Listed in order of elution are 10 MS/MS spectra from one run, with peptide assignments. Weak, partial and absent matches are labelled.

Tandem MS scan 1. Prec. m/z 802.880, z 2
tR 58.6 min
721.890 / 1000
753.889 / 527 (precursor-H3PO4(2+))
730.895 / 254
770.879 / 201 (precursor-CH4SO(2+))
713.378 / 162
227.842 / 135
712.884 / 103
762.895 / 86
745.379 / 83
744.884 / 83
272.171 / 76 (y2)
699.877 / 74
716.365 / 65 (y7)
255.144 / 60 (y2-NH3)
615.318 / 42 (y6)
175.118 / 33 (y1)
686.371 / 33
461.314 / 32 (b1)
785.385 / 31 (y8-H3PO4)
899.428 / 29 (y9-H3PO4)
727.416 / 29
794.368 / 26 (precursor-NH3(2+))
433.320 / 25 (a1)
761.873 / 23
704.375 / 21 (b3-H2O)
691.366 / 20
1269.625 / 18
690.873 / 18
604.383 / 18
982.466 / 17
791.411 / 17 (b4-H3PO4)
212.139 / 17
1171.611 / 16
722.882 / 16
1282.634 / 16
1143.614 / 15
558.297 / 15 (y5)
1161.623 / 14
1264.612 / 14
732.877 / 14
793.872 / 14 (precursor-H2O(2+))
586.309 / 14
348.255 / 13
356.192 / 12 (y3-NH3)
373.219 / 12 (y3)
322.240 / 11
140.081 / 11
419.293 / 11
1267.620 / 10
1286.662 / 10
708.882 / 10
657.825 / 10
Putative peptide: (+304.21)-RM(+15.99)NS(+79.97)TGGQTPR
Confidence: very strong
Lower-ranked matches: n/a
Modifications: a TMTpro tag on the N-terminus, oxidation on M2 and phosphorylation on S4
Protein: Protein IWS1 homolog (IWS1, Q96ST2)
Order taken from the database: M2-S4, G7-Q8

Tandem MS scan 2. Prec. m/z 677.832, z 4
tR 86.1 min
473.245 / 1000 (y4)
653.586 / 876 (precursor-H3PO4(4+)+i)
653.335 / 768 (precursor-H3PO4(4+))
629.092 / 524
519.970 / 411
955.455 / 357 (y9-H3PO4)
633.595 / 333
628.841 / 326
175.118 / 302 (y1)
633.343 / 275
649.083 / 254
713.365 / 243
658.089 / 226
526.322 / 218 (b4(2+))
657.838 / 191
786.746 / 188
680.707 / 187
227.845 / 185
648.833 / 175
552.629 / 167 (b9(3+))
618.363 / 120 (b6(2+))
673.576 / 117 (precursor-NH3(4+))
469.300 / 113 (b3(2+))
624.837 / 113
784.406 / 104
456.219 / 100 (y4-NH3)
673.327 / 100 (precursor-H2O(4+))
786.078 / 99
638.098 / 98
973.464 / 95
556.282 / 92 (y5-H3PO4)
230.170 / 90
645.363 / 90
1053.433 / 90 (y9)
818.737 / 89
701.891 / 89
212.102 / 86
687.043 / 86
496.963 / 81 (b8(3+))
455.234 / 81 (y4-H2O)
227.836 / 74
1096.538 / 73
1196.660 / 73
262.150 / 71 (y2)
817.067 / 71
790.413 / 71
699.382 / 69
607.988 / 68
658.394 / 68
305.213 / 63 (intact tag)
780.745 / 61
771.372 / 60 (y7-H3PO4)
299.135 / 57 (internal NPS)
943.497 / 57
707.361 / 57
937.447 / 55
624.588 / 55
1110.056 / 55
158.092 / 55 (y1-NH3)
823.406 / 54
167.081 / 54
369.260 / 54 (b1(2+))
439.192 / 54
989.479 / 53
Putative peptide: (+304.21)-K(+304.21)AENPSPRS(+79.97)PSSQT(+79.97)PNSR
Confidence: strong
Lower-ranked matches: n/a
Modifications: a TMTpro tag on the N-terminus, a TMTpro tag on K1, phosphorylation on S9 and phosphorylation on T14
Protein: Denticleless protein homolog (DTL, Q9NZJ0)
Order taken from the database: A2-E3, P5-S6, P7-R8, P10-T14, P15-N16

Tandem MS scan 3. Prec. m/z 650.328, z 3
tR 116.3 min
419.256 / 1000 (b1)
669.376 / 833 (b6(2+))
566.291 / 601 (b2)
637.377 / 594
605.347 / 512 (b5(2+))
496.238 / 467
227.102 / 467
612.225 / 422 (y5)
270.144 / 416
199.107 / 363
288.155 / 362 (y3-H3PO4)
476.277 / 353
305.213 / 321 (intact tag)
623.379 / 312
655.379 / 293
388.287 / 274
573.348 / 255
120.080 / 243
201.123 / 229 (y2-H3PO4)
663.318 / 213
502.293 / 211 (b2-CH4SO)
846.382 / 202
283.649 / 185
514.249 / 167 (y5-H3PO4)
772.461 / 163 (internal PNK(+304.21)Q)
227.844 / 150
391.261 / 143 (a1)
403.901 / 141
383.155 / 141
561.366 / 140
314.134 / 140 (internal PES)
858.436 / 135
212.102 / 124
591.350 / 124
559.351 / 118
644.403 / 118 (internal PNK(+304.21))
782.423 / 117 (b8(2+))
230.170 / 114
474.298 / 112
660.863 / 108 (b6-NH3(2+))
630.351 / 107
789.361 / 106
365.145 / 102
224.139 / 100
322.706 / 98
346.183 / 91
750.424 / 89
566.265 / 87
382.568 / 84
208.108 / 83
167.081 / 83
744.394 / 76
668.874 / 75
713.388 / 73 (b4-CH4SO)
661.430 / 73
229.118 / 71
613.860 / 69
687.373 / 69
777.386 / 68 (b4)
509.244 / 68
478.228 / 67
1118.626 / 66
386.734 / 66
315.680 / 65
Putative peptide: (+304.21)-NM(+15.99)PNK(+304.21)QPESS(+79.97)L
Confidence: strong
Lower-ranked matches: (+304.21)-NM(+15.99)PNK(+304.21)QPES(+79.97)SL, very weak
The fragments leave the site open.
Modifications: a TMTpro tag on the N-terminus, oxidation on M2, a TMTpro tag on K5 and phosphorylation on S10
Protein: Proton-coupled zinc antiporter SLC30A1 (SLC30A1, Q9Y6M5)
Order taken from the database: P3-N4, P7-E8, S9-L11

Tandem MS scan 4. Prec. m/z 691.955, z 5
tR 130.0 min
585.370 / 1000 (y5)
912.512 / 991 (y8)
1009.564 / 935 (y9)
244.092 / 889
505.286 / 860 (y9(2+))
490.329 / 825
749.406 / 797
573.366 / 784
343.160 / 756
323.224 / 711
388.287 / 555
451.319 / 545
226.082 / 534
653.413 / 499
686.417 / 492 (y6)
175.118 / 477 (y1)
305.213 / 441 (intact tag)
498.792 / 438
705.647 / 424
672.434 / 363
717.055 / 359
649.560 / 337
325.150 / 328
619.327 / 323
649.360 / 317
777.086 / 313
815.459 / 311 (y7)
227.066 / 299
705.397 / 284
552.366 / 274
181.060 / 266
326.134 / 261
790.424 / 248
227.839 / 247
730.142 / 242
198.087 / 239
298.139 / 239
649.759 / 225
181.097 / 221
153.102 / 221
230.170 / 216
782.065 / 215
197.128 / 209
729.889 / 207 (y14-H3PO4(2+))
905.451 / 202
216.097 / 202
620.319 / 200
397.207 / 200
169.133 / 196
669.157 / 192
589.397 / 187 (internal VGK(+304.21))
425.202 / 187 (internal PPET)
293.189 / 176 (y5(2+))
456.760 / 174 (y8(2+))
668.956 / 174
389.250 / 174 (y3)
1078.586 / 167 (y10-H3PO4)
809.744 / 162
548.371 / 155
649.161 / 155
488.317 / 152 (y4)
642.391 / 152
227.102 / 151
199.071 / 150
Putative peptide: (+304.21)-QDVVGK(+304.21)T(+79.97)PPSTTVGSHS(+79.97)PPETPVLTR
Confidence: weak
Lower-ranked matches: (+304.21)-QDVVGK(+304.21)TPPSTT(+79.97)VGSHS(+79.97)PPETPVLTR, very weak; (+304.21)-QDVVGK(+304.21)TPPS(+79.97)TTVGSHS(+79.97)PPETPVLTR, very weak; (+304.21)-QDVVGK(+304.21)TPPSTTVGS(+79.97)HS(+79.97)PPETPVLTR, very weak
The fragments leave the site open.

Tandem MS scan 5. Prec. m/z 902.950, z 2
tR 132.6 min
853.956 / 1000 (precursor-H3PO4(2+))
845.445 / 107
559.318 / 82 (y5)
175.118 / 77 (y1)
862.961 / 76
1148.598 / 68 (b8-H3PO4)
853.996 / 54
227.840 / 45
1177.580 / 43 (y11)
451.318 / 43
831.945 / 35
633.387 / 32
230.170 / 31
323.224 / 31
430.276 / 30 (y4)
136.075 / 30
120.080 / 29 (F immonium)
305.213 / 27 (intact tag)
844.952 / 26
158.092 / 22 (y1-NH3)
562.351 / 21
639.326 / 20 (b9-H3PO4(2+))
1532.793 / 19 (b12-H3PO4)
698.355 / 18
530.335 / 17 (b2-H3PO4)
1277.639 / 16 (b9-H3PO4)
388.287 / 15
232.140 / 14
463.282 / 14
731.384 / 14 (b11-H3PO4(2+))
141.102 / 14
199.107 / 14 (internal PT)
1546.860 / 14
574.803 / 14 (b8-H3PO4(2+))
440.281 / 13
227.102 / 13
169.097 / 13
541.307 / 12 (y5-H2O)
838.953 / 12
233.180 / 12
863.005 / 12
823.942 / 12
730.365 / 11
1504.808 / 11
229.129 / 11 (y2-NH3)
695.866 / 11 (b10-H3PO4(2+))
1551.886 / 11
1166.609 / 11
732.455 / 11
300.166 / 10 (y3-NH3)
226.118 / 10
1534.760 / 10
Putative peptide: (+304.21)-S(+79.97)RPTSFADELAAR
Confidence: very strong
Lower-ranked matches: n/a
Modifications: a TMTpro tag on the N-terminus and phosphorylation on S1
Order taken from the database: S1-R2, P3-D8, L10-A12

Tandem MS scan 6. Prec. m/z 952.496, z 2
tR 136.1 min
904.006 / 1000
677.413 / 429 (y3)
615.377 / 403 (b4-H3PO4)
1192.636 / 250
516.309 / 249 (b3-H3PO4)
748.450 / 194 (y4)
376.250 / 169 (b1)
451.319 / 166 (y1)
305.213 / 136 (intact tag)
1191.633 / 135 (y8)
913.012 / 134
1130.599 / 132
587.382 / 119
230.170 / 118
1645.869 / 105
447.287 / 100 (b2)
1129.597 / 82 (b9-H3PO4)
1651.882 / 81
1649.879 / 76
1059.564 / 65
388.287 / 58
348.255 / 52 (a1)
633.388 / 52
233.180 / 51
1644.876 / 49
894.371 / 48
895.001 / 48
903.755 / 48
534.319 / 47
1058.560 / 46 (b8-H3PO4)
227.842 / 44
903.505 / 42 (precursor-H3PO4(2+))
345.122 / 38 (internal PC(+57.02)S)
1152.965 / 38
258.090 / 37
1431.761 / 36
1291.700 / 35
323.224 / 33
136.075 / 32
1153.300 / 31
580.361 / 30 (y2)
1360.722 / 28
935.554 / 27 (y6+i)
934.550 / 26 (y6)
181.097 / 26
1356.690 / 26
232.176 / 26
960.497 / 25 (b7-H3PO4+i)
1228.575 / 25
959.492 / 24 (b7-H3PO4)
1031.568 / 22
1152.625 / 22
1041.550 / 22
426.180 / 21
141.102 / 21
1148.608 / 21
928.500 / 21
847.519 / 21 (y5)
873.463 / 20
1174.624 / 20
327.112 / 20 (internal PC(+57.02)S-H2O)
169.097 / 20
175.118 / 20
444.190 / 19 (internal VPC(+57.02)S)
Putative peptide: (+304.21)-AAS(+79.97)VPC(+57.02)SVAPEK(+304.21)
Confidence: very strong
Lower-ranked matches: n/a
Modifications: a TMTpro tag on the N-terminus, phosphorylation on S3, carbamidomethylation on C6 and a TMTpro tag on K12
Protein: Protein FAM117A (FAM117A, Q9C073)
Order taken from the database: S3-V4, P5-C6

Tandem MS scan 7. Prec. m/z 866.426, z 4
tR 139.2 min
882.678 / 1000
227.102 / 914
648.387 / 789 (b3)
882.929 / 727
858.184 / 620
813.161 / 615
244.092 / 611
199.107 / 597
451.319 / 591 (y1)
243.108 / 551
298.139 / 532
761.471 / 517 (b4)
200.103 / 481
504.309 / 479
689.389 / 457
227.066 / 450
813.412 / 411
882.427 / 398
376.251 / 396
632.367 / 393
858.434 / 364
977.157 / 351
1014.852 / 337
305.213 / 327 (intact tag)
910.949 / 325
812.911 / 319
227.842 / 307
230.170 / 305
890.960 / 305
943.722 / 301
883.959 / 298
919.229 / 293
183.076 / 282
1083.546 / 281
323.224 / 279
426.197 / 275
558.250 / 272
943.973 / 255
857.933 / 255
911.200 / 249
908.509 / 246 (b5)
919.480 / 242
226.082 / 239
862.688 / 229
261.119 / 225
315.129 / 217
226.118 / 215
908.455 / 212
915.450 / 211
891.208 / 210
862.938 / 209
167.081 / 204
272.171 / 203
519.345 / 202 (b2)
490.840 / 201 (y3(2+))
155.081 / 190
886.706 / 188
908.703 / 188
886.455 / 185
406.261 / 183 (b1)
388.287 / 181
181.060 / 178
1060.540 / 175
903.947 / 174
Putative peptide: (+304.21)-TIELM(+15.99)NTSVM(+15.99)EDQNEDES(+79.97)PK(+304.21)K(+304.21)
Confidence: weak
Lower-ranked matches: (+304.21)-TIELM(+15.99)NTS(+79.97)VM(+15.99)EDQNEDESPK(+304.21)K(+304.21), very weak; (+304.21)-TIELM(+15.99)NT(+79.97)SVM(+15.99)EDQNEDESPK(+304.21)K(+304.21), very weak
The fragments leave the site open.
Protein: Isoform B of F-box/WD repeat-containing protein 11 (FBXW11, Q9UKB1-3)

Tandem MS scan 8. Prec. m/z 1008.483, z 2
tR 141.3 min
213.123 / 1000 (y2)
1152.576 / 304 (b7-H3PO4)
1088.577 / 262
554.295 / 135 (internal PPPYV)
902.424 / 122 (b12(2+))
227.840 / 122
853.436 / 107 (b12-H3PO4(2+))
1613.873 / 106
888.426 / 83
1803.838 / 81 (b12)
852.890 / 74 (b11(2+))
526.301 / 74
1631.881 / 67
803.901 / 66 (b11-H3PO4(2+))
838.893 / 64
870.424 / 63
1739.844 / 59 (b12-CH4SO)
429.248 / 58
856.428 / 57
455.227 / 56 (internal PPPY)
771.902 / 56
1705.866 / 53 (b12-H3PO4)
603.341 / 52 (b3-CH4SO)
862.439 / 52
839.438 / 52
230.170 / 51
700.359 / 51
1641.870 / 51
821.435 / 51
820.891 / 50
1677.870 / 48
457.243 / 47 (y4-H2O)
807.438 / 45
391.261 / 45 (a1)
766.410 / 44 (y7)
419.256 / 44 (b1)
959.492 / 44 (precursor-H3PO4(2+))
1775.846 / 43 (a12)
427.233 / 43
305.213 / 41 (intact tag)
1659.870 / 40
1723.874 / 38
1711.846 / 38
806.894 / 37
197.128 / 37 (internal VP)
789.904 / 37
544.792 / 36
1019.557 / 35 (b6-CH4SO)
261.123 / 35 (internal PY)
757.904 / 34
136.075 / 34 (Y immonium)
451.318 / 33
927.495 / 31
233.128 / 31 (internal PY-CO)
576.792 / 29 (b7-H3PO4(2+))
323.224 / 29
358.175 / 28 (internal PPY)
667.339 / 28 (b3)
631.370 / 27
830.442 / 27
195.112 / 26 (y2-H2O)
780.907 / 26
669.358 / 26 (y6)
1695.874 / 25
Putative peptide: (+304.21)-NM(+15.99)TPYRS(+79.97)PPPYVPP
Confidence: strong
Lower-ranked matches: n/a
Modifications: a TMTpro tag on the N-terminus, oxidation on M2 and phosphorylation on S7
Protein: Dystroglycan 1 (DAG1, Q14118)
Order taken from the database: M2-T3, P4-S7, P9-Y11

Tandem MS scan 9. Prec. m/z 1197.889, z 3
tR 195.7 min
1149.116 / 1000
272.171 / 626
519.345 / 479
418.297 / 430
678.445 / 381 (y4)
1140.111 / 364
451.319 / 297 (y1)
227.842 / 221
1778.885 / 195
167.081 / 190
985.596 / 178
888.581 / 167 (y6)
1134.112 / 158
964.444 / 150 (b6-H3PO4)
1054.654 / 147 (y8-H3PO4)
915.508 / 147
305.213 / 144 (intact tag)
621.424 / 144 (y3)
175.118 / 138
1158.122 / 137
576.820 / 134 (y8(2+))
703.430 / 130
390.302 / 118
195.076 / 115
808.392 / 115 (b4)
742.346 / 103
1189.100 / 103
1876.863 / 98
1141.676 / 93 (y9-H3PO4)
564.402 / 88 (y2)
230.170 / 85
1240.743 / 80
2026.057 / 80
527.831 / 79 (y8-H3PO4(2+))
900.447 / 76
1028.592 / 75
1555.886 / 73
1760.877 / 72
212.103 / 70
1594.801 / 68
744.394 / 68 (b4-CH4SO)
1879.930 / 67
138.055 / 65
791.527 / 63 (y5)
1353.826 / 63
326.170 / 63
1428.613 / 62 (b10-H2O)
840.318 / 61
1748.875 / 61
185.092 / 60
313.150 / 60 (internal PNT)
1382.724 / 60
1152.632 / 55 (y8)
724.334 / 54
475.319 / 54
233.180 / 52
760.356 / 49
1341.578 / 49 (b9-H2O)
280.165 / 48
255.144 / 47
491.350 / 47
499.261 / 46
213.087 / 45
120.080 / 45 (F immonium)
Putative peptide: (+304.21)-M(+15.99)QNNSS(+79.97)PSISPNTSFTSDGSPS(+79.97)PLGGIK(+304.21)
Confidence: moderate
Lower-ranked matches: (+304.21)-M(+15.99)QNNS(+79.97)SPSISPNTSFTSDGSPS(+79.97)PLGGIK(+304.21), very weak
The fragments leave the site open.
Protein: 5'-3' exoribonuclease 2 (XRN2, Q9H0D6)

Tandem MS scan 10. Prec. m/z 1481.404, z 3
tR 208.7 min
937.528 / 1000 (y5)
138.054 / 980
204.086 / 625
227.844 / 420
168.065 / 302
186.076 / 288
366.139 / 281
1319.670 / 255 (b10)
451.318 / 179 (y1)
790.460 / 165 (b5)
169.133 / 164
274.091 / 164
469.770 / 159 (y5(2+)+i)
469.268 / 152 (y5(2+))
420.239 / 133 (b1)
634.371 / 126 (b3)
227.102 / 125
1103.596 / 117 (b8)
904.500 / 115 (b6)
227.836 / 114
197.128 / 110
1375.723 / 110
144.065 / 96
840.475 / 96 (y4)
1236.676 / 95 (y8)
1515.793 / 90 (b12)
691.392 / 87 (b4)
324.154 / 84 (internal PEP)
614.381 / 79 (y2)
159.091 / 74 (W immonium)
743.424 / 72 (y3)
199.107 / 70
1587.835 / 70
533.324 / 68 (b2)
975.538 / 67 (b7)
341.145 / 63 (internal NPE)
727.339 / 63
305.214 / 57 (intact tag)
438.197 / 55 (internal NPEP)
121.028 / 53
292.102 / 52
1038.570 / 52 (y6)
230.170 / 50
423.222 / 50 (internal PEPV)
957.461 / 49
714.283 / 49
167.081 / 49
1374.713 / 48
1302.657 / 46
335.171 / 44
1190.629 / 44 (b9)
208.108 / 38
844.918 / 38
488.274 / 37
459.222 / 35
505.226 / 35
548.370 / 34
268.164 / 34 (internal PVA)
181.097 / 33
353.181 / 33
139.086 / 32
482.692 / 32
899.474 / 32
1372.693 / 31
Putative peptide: (+304.21)-DLTGVNAQSEPVASGWELASVNPEPVSS(+79.97)PTTPPEYK(+304.21)
Confidence: moderate
Lower-ranked matches: (+304.21)-DLTGVNAQSEPVASGWELASVNPEPVS(+79.97)SPTTPPEYK(+304.21), very weak; (+304.21)-DLTGVNAQSEPVAS(+79.97)GWELASVNPEPVSSPTTPPEYK(+304.21), very weak; (+304.21)-DLTGVNAQSEPVASGWELAS(+79.97)VNPEPVSSPTTPPEYK(+304.21), very weak
The fragments leave the site open.
Protein: Cerebellar degeneration-related protein 2 (CDR2, Q01850)

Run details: Taxon: Homo sapiens. The sample: method: TMTpro 18-plex, Orbitrap HCD MS2. Digest: trypsin. Fragmentation by HCD.